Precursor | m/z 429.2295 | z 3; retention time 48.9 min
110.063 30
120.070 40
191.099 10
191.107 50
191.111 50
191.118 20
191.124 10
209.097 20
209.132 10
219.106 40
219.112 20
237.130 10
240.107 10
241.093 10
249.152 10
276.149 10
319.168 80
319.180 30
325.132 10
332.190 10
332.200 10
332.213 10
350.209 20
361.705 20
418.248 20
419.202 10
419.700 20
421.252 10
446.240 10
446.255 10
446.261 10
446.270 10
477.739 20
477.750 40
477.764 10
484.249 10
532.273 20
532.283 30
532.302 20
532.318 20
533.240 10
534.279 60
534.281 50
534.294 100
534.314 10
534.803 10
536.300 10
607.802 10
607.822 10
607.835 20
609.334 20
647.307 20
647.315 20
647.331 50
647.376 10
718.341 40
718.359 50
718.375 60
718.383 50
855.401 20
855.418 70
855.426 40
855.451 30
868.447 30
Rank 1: AFIVHADNVGSR
Reliability: 99%
PTMs: none
Elemental formula: C56H88N18O17
Calculated mass: 1284.6575 Da
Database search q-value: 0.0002
Taxon: Chlamydomonas reinhardtii
Precursor neutral mass: 1284.667 Da
Fragment matches:
ion	m/z
y3	319.168
y10^2+	534.281
y7	718.341
y5	532.283
b8	868.447
a2	191.118
b2	219.112
y4	418.248
y8-NH3^2+	419.700
y9^2+	477.739
y6	647.307
y8	855.401
b3	332.200
y8-H2O^2+	419.202
int(IVHA)	421.252
b9^2+	484.249
y11^2+	607.822

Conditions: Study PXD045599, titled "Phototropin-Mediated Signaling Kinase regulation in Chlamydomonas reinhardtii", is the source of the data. Species: Chlamydomonas reinhardtii. Digestion enzyme: trypsin. MS/MS acquired on TripleTOF 5600.